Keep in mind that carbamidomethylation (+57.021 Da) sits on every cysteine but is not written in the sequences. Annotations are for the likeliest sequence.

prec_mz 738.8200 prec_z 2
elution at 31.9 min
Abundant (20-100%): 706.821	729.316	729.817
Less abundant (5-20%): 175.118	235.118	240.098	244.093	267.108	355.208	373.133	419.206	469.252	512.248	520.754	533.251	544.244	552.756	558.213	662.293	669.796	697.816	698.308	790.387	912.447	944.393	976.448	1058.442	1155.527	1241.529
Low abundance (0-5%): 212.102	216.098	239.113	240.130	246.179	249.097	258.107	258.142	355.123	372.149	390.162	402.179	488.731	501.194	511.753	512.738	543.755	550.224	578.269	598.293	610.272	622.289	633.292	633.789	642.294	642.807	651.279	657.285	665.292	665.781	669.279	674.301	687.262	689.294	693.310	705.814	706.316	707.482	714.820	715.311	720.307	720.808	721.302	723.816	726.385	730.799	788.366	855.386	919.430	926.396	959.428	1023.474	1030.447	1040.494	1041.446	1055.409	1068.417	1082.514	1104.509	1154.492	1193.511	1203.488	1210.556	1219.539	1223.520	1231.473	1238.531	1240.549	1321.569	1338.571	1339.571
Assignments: 175.118 -> y1, 419.206 -> y3, 533.251 -> y4, 662.293 -> y5, 790.387 -> y6, 919.430 -> y7, 976.448 -> y8, 488.731 -> y8++, 1104.509 -> y9, 552.756 -> y9++, 1219.539 -> y10, 610.272 -> y10++, 674.301 -> y11++, 258.107 -> b2, 373.133 -> b3, 501.194 -> b4, 558.213 -> b5, 687.262 -> b6, 944.393 -> b8, 1058.442 -> b9, 355.208 -> y3-CH4SO, 402.179 -> y3-NH3, 469.252 -> y4-CH4SO, 598.293 -> y5-CH4SO, 726.385 -> y6-CH4SO, 912.447 -> y8-CH4SO, 959.428 -> y8-NH3, 543.755 -> y9-H2O++, 544.244 -> y9-NH3++, 578.269 -> y10-CH4SO++, 665.292 -> y11-H2O++, 665.781 -> y11-NH3++, 240.098 -> b2-H2O, 355.123 -> b3-H2O, 926.396 -> b8-H2O, 1238.531 -> b11-CH4SO, 1030.447 -> a9, 706.821 -> prec-CH4SO++, 729.817 -> prec-H2O++, 372.149 -> internal-QDQ
Putative IDs:
* (+42.01)-SQDQGEKENPM(+15.99)R: 0.99
Mods: acetylation on the N-terminus and oxidation on M11; Chemical formula: C57H93N19O25S; Calculated mass: 1475.6311 Da; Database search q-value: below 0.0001

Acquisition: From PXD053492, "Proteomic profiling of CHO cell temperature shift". The sample was sourced from Cricetulus griseus. Digestion of the proteins employed trypsin. Mass spectrometer: Orbitrap Eclipse. Fragmentation method: HCD.